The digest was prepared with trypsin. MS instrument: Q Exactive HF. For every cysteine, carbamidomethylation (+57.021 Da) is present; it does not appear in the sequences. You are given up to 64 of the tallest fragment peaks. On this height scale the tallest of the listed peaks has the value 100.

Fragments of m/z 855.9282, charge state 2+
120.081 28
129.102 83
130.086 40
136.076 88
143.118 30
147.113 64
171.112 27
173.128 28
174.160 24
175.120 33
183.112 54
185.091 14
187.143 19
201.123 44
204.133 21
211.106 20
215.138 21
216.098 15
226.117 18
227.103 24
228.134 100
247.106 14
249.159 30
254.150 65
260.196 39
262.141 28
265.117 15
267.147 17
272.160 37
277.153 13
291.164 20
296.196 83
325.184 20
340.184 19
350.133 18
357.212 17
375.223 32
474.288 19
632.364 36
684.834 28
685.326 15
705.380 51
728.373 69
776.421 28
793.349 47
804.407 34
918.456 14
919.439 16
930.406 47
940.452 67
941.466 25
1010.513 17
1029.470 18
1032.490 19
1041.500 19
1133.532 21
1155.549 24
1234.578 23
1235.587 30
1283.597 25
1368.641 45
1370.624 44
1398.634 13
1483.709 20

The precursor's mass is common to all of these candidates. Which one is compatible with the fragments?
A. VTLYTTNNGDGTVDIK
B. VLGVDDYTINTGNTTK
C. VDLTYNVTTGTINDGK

A = VTLYTTNNGDGTVDIK. Matching b and y ions: 11 for A, 1 for B and 2 for C.

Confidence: near certain, 99%
Labelled peaks: 129.102 is y1-H2O+ | 130.086 is y1-NH3+ | 136.076 is immonium Y | 147.113 is y1+ | 173.128 is a2+ | 183.112 is b2-H2O+ | 201.123 is b2+ | 260.196 is y2+ | 296.196 is b3-H2O+ | 357.212 is y3-H2O+ | 375.223 is y3+ | 474.288 is y4+ | 632.364 is y6+ | 804.407 is y8+ | 918.456 is y9+ | 1032.490 is y10+ | 1133.532 is y11+ | 1234.578 is y12+ | 1235.587 is y12+ isotope